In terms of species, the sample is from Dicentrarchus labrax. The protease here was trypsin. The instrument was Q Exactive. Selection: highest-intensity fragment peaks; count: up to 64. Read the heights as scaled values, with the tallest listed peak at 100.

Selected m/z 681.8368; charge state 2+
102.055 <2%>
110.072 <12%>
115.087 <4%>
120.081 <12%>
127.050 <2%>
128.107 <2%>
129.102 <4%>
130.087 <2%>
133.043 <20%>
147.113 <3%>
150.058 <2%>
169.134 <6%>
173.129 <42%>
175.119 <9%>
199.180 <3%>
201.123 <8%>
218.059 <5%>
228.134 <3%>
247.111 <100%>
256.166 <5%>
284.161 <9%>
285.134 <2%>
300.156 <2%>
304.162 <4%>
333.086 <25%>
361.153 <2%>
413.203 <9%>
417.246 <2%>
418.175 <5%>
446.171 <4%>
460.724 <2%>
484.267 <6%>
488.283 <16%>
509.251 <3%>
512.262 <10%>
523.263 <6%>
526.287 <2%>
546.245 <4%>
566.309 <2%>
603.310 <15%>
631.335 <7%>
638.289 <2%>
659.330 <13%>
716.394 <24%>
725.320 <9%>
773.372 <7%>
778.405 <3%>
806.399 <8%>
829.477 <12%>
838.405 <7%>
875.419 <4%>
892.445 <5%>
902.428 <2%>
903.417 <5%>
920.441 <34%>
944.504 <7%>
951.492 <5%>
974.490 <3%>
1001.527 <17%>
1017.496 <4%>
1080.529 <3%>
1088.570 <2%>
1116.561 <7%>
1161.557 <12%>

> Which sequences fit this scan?
* FGGLHFFNPVPM: 95%

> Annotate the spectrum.
110.072: immonium H; 120.081: immonium F; 150.058: y1; 228.134: int GGL; 247.111: y2; 460.724: b8^2+; 484.267: a5; 509.251: b9^2+; 512.262: b5; 546.245: int HFFN; 631.335: a6; 659.330: b6; 778.405: a7; 806.399: b7; 892.445: a8; 902.428: b8-H2O; 903.417: b8-NH3; 920.441: b8; 1017.496: b9; 1088.570: a10; 1116.561: b10
Looks chimeric with: SIC[Carbamidomethyl]GDILDALER, charge 2, m/z 681.34; its peaks: 175.119: y1; 201.123: b2; 304.162: y2; 361.153: b3; 417.246: y3; 418.175: b4; 488.283: y4; 603.310: y5; 716.394: y6; 829.477: y7; 944.504: y8; 1001.527: y9; 1161.557: y10